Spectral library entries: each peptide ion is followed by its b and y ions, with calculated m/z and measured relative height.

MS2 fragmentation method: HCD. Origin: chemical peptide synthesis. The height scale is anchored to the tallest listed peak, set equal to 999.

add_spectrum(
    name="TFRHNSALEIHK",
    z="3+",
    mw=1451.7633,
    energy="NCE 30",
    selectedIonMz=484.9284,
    peak_list=[(147.1128, 370, "y1"), (249.1234, 20, "b2"), (271.6453, 110, "b4++"), (284.1717, 400, "y2"), (320.1949, 100, "y5++"), (328.6668, 490, "b5++"), (355.7134, 20, "y6++"), (372.1828, 999, "b6++"), (397.2558, 220, "y3"), (405.2245, 160, "b3"), (407.7014, 519, "b7++"), (456.2509, 30, "y8++"), (464.2434, 320, "b8++"), (524.7803, 20, "y9++"), (526.2984, 300, "y4"), (528.7647, 759, "b9++"), (542.2834, 410, "b4"), (585.3067, 150, "b10++"), (602.8309, 230, "y10++"), (639.3824, 569, "y5"), (653.8362, 150, "b11++"), (656.3263, 130, "b5"), (676.3651, 180, "y11++"), (710.4196, 340, "y6"), (743.3583, 20, "b6"), (814.3954, 160, "b7"), (911.4945, 60, "y8"), (927.4796, 50, "b8"), (1056.5221, 240, "b9"), (1169.6062, 240, "b10")]
)

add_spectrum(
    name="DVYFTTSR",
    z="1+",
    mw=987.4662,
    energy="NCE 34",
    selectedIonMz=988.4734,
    peak_list=[(175.1190, 599, "y1"), (215.1026, 340, "b2"), (262.1510, 180, "y2"), (363.1987, 140, "y3"), (378.1660, 999, "b3"), (464.2463, 130, "y4"), (525.2344, 200, "b4"), (611.3148, 80, "y5"), (626.2820, 100, "b5"), (727.3297, 10, "b6"), (774.3781, 80, "y6"), (873.4465, 819, "y7")]
)

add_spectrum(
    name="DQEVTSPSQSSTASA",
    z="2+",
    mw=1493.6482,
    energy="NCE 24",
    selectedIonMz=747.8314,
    peak_list=[(177.0870, 410, "y2"), (244.0928, 360, "b2"), (248.1241, 130, "y3"), (349.1718, 70, "y4"), (373.1354, 779, "b3"), (436.2038, 50, "y5"), (472.2038, 639, "b4"), (523.2358, 130, "y6"), (573.2515, 420, "b5"), (651.2944, 130, "y7"), (660.2835, 290, "b6"), (835.3792, 999, "y9"), (844.3683, 20, "b8"), (922.4113, 480, "y10"), (972.4269, 70, "b9"), (1023.4589, 280, "y11"), (1059.4589, 50, "b10"), (1122.5273, 60, "y12"), (1247.5386, 30, "b12"), (1251.5699, 20, "y13"), (1318.5757, 60, "b13")]
)

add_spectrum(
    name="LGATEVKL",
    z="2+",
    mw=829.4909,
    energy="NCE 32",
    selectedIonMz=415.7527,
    peak_list=[(132.1019, 270, "y1"), (171.1128, 789, "b2"), (242.1499, 110, "b3"), (260.1969, 999, "y2"), (295.1814, 30, "y5++"), (343.1976, 20, "b4"), (350.2054, 30, "b7++"), (359.2653, 420, "y3"), (472.2402, 40, "b5"), (488.3079, 130, "y4"), (589.3555, 220, "y5"), (660.3926, 180, "y6"), (699.4036, 180, "b7"), (717.4141, 879, "y7")]
)

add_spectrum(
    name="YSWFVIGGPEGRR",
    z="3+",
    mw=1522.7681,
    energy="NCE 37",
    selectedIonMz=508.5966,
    peak_list=[(175.1190, 400, "y1"), (251.1026, 90, "b2"), (307.6721, 40, "y5++"), (336.1828, 80, "y6++"), (364.6935, 320, "y7++"), (388.2415, 140, "y3"), (421.2356, 509, "y8++"), (470.7698, 609, "y9++"), (544.3040, 999, "y10++"), (637.3436, 509, "y11++"), (671.3583, 80, "y6"), (680.8597, 529, "y12++"), (728.3798, 310, "y7"), (841.4639, 170, "y8"), (940.5323, 90, "y9"), (1087.6007, 40, "y10")]
)

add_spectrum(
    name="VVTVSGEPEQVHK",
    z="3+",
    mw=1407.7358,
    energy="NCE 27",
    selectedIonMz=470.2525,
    peak_list=[(147.1128, 90, "y1"), (199.1441, 569, "b2"), (284.1717, 170, "y2"), (300.1918, 90, "b3"), (369.2007, 460, "y6++"), (383.2401, 60, "y3"), (433.7220, 10, "y7++"), (462.2327, 60, "y8++"), (505.7487, 629, "y9++"), (511.2987, 70, "y4"), (555.2829, 240, "y10++"), (605.8068, 480, "y11++"), (640.3413, 50, "y5"), (655.3409, 90, "y12++"), (737.3940, 999, "y6"), (866.4366, 40, "y7"), (923.4581, 220, "y8"), (1010.4902, 979, "y9"), (1109.5586, 20, "y10")]
)

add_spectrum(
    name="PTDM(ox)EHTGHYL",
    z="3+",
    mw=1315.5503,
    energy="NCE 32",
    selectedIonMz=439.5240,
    peak_list=[(132.1019, 470, "y1"), (199.1077, 260, "b2"), (295.1652, 999, "y2"), (314.1347, 220, "b3"), (364.1797, 70, "y6++"), (414.6633, 40, "b7++"), (432.2242, 150, "y3"), (443.1740, 90, "b8++"), (461.1701, 70, "b4"), (489.2456, 120, "y4"), (502.2187, 160, "y8++"), (511.7035, 649, "b9++"), (559.7322, 240, "y9++"), (590.2126, 70, "b5"), (590.2933, 310, "y5"), (593.2351, 70, "b10++"), (610.2560, 470, "y10++"), (727.3522, 210, "y6"), (828.3193, 80, "b7"), (856.3948, 120, "y7"), (885.3407, 240, "b8"), (1003.4302, 50, "y8"), (1022.3996, 30, "b9")]
)

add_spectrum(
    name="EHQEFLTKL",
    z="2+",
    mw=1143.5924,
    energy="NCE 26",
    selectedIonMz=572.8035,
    peak_list=[(132.1019, 90, "y1"), (260.1969, 689, "y2"), (267.1088, 959, "b2"), (361.2445, 450, "y3"), (395.1674, 240, "b3"), (439.7527, 20, "y7++"), (443.2087, 20, "b7++"), (474.3286, 180, "y4"), (507.2562, 430, "b8++"), (508.2822, 609, "y8++"), (524.2100, 180, "b4"), (621.3970, 300, "y5"), (671.2784, 300, "b5"), (750.4396, 370, "y6"), (784.3624, 589, "b6"), (878.4982, 999, "y7"), (885.4101, 609, "b7"), (1013.5051, 60, "b8")]
)

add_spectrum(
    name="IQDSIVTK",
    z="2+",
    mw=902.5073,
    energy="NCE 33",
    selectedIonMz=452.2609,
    peak_list=[(147.1128, 470, "y1"), (242.1499, 200, "b2"), (248.1605, 879, "y2"), (347.2289, 599, "y3"), (357.1768, 30, "b3"), (444.2089, 220, "b4"), (460.3130, 90, "y4"), (547.3450, 310, "y5"), (662.3719, 999, "y6"), (790.4305, 689, "y7")]
)

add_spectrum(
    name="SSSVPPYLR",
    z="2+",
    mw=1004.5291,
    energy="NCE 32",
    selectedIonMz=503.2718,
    peak_list=[(175.0713, 50, "b2"), (175.1190, 40, "y1"), (262.1034, 60, "b3"), (274.6632, 30, "y4++"), (323.1896, 360, "y5++"), (361.1718, 10, "b4"), (548.3191, 110, "y4"), (645.3719, 999, "y5"), (744.4403, 30, "y6"), (831.4723, 80, "y7")]
)

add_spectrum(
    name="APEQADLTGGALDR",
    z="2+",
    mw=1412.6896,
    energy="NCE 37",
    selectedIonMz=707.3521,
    peak_list=[(169.0972, 679, "b2"), (175.1190, 909, "y1"), (290.1459, 100, "y2"), (298.1397, 390, "b3"), (403.2299, 90, "y3"), (426.1983, 320, "b4"), (474.2671, 70, "y4"), (497.2354, 100, "b5"), (531.2885, 180, "y5"), (588.3100, 779, "y6"), (612.2624, 100, "b6"), (671.8335, 80, "y13++"), (689.3577, 999, "y7"), (725.3464, 20, "b7"), (802.4418, 959, "y8"), (917.4687, 859, "y9"), (940.4371, 10, "b10"), (988.5058, 879, "y10"), (1116.5643, 420, "y11"), (1245.6069, 410, "y12"), (1342.6598, 20, "y13")]
)

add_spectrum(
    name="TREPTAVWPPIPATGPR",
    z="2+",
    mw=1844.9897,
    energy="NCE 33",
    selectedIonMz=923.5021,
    peak_list=[(175.1190, 110, "y1"), (258.1561, 170, "b2"), (272.1717, 80, "y2"), (329.1932, 30, "y3"), (387.1987, 360, "b3"), (430.2408, 40, "y4"), (585.2991, 40, "b5"), (598.3307, 150, "y6"), (656.3362, 70, "b6"), (711.4148, 30, "y7"), (755.4046, 160, "b7"), (808.4676, 130, "y8"), (872.9783, 80, "y16++"), (905.5203, 999, "y9"), (941.4839, 400, "b8"), (1091.5996, 320, "y10"), (1190.6681, 90, "y11"), (1248.6736, 130, "b11"), (1261.7052, 80, "y12"), (1459.8057, 230, "y14"), (1588.8481, 70, "y15")]
)